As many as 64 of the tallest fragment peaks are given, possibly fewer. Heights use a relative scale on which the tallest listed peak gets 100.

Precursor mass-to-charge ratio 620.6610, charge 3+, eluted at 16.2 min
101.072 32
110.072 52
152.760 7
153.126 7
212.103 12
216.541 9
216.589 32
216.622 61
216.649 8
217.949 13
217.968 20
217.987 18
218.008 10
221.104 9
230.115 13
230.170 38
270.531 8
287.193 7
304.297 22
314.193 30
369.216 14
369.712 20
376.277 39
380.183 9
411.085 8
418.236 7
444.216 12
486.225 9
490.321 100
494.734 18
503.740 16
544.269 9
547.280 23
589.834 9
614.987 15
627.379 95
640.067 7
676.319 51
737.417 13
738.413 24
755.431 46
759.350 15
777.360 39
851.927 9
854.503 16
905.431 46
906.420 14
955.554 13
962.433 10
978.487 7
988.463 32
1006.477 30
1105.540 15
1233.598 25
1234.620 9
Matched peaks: {"immonium Q": 101.072, "immonium H": 110.072, "internal TQ-H2O": 212.103, "internal TQ": 230.115, "intact tag": 230.170, "b1": 287.193, "y3^2+": 314.193, "y4-NH3^2+": 369.712, "y1": 376.277, "b2": 418.236, "y2": 490.321, "b3": 547.280, "parent-NH3^3+": 614.987, "y3": 627.379, "b4": 676.319, "y4-NH3": 738.413, "y4": 755.431, "b5-H2O": 759.350, "b5": 777.360, "y5": 854.503, "b6": 905.431, "y6": 955.554, "b7-H2O": 988.463, "b7": 1006.477, "b8": 1105.540, "b9": 1233.598}
Proposed peptide: [TMT6plex]-GMEETQTVQHNK[TMT6plex]
How sure: 0.99
Not ruled out: n/a
Formula: C72[13C]8H132N20[15N]2O26S; Calculated monoisotopic mass: 1858.9613 Da; Matched intensity: 68%; Taxon: Rattus norvegicus; Order not shown by the fragments: none

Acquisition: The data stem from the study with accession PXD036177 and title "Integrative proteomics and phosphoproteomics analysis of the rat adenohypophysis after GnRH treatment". Organism of origin: Rattus norvegicus. The sample: material: adenohypophysis; multiplexed conditions: negative control and GnRH (gonadorelin) treated. Cleavage enzyme: trypsin. Instrument: Q Exactive HF; fragmentation: HCD.